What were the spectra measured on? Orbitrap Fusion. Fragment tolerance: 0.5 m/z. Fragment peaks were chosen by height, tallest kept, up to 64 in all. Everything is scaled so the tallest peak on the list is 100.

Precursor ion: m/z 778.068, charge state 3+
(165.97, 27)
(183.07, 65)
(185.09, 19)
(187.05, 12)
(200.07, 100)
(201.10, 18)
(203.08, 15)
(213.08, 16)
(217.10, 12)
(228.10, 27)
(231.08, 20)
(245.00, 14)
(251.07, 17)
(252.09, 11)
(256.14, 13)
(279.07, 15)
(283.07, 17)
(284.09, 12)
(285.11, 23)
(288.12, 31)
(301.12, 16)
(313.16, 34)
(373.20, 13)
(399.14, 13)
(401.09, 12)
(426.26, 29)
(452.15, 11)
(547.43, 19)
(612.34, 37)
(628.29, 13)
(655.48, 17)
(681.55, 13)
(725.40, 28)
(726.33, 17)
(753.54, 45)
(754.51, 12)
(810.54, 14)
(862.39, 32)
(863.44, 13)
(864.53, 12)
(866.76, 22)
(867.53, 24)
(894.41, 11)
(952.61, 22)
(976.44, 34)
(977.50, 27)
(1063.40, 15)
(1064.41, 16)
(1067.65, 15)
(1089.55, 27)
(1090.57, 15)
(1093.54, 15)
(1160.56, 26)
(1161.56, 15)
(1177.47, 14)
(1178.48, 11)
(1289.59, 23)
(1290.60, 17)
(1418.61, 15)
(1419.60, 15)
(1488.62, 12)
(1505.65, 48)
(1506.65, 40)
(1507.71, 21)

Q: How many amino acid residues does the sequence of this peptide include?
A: The peptide has 22 residues.

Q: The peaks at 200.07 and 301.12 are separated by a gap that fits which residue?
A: Spacing 101.05 -> threonine (T), residue mass 101.05.

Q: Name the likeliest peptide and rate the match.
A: AQTEGINISEEALNHLGEIGTK[Label:13C(6)15N(2)] [0.99]

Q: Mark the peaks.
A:
* 256.14 = y2
* 313.16 = y3
* 426.26 = y4
* 612.34 = y6
* 725.40 = y7
* 862.39 = y8
* 976.44 = y9
* 1089.55 = y10
* 1160.56 = y11
* 1289.59 = y12
* 1418.61 = y13
* 1505.65 = y14
* 753.54 = y14²⁺
* 866.76 = y16²⁺
* 200.07 = b2
* 301.12 = b3
* 183.07 = b2-NH3
* 283.07 = b3-H2O
* 726.33 = y7+i
* 863.44 = y8+i
* 977.50 = y9+i
* 1090.57 = y10+i
* 1161.56 = y11+i
* 1290.60 = y12+i
* 1419.60 = y13+i
* 1506.65 = y14+i

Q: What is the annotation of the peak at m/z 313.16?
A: At m/z 313.16 the ion is y3, which denotes the last 3 residues (GTK), charge 1+.